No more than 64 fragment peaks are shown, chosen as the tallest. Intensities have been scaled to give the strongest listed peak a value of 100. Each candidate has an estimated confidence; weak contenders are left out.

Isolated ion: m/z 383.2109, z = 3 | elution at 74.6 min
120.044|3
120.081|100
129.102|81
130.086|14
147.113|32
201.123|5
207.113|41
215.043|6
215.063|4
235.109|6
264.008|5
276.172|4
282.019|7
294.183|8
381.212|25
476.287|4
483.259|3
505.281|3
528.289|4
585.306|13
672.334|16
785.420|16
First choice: SFKLSGFSFK (prob. 0.99)
Calculated mass: 1146.6073 Da
Error: +3.1 ppm
Explained intensity: 92%
Backbone bonds with an ion: 8 of 9
Species: Mus musculus
Precursor neutral mass: 1146.611 Da
Order not shown by the fragments: S1-F2
Fragment ions: 120.081: Imm-F, 129.102: y(1)-H2O, 207.113: a(2), 147.113: y(1), 381.212: y(3), 785.420: y(7), 672.334: y(6), 130.086: y(1)-NH3, 585.306: y(5), 294.183: y(2), 235.109: b(2), 201.123: LS internal, 476.287: b(4), 528.289: y(4), 276.172: y(2)-H2O

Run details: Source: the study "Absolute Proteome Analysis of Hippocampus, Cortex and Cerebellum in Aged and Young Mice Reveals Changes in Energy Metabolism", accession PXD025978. Species: Mus musculus. Sample details: strain: C57BL/10J; extract: SDS lysate, MED FASP LysC and trypsin digest. The enzyme used for digestion was trypsin. Fragmentation by HCD; spectra measured on Q Exactive HF.